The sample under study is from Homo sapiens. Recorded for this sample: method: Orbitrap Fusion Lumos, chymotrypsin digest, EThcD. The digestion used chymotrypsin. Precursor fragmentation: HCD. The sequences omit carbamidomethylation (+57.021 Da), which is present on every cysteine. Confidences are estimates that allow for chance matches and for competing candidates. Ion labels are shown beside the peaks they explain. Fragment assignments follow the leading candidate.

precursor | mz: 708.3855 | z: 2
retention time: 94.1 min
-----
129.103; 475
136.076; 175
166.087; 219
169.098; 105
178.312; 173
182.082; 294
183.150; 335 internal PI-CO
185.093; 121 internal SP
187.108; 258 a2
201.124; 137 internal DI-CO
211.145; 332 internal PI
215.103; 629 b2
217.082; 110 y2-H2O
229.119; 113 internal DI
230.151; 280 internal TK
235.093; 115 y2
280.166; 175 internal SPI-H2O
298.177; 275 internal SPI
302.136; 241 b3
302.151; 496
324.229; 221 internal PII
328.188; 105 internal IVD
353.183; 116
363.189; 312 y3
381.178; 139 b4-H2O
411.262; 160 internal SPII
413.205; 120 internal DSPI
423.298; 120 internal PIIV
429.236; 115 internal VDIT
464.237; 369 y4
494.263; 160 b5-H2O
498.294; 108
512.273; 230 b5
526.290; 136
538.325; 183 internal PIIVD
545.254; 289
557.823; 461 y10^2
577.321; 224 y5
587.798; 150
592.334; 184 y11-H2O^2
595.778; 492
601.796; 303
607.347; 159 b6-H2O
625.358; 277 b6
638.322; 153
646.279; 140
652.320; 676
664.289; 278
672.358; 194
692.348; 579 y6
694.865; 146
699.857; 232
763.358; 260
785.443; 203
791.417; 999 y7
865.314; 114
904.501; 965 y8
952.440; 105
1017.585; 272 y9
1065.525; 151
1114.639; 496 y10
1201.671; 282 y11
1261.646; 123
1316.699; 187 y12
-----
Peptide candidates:
1. VDSPIIVDITKDT | 99%
PTMs: none
Elemental formula: C62H106N14O23
Calculated monoisotopic mass: 1414.7555 Da
Intensity explained: 62%
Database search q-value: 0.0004
Species: Homo sapiens
Neutral mass: 1414.756 Da
Cleavage: one end was not made by the enzyme